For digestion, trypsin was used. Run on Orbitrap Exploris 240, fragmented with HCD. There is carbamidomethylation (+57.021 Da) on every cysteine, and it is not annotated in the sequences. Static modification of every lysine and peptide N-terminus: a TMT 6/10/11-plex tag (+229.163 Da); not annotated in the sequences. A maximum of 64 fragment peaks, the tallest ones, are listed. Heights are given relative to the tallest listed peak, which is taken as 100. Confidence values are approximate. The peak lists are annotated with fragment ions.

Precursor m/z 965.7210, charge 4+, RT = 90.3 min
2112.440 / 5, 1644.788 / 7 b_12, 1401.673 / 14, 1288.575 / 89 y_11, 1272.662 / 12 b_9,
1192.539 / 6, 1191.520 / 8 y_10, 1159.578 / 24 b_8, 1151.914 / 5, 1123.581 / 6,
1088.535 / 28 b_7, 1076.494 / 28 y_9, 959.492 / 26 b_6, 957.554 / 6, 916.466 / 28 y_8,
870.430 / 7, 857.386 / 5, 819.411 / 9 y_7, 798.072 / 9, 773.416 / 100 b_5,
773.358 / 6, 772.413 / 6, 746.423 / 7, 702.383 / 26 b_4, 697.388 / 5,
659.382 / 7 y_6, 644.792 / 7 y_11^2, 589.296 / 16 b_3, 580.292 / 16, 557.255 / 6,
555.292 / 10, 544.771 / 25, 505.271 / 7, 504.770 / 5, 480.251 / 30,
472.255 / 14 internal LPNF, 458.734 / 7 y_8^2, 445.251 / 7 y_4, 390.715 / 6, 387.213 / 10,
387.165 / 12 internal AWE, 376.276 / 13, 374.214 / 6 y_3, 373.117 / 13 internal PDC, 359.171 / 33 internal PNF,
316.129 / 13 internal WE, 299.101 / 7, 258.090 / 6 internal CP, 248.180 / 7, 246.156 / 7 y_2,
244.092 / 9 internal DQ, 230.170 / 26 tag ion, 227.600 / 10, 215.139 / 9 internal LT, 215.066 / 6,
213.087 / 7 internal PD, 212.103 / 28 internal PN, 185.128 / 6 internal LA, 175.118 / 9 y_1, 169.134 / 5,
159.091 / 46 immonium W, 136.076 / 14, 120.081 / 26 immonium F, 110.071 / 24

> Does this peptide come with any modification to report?
No modification to report.

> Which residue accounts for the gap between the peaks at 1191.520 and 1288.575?
The distance between the peaks is 97.055, which fits the residue mass of proline (P), 97.053.

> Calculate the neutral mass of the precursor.
From (m/z − 1.00728) × 4 we get 3858.855 Da.

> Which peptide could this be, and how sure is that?
AQCLAWEALEDQLPNFLTELPDCPCTLAQAR (prob. 99%)

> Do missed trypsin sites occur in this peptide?
None present.

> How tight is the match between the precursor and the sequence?
Since the calculated m/z is 965.7218, the error works out to -0.9 ppm.

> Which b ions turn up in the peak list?
b3, b4, b5, b6, b7, b8, b9 and b12.